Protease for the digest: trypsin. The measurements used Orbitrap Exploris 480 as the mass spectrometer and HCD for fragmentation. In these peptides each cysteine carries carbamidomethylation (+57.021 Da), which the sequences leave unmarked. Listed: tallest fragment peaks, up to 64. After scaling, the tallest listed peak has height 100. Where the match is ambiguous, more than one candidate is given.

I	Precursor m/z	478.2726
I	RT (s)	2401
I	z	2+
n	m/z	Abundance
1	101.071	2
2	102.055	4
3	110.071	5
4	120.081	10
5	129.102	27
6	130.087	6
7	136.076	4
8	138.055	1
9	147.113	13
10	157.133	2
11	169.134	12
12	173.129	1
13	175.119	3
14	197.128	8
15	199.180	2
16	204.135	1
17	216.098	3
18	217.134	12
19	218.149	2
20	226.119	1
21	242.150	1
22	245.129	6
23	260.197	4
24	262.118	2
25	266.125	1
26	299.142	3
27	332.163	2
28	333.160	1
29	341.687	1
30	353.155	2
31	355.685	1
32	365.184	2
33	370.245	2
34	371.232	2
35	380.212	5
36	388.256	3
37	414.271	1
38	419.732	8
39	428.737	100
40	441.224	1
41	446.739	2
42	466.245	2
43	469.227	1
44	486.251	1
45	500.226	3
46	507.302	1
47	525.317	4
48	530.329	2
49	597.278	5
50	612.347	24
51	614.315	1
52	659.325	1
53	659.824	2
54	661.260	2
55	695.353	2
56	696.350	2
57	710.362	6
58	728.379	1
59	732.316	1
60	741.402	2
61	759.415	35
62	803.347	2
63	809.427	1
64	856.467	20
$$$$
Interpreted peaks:
101.071 immonium Q
110.071 immonium H
120.081 immonium F
129.102 y1-H2O
130.087 y1-NH3
147.113 y1
169.134 a2
197.128 b2
217.134 internal-PF-CO
242.150 internal-QL
245.129 internal-PF
260.197 y2
266.125 internal-HQ
332.163 internal-PFS
353.155 internal-SHQ
370.245 y3-H2O
371.232 y3-NH3
380.212 y6++
388.256 y3
419.732 y7-H2O++
428.737 y7++
466.245 internal-SHQL
500.226 internal-FSHQ
507.302 y4-H2O
525.317 y4
597.278 internal-PFSHQ
612.347 y5
696.350 b6
710.362 internal-PFSHQL
741.402 y6-H2O
759.415 y6
809.427 b7
856.467 y7
Plausible peptides:
  VPFSHQLK (secure, 99%)
Modified residues: none
Chemical formula: C45H70N12O11
Precursor mass error: +2.0 ppm
Bond coverage: 7 of 7
Measured neutral mass: 954.531 Da
Residues whose order the peaks leave open: none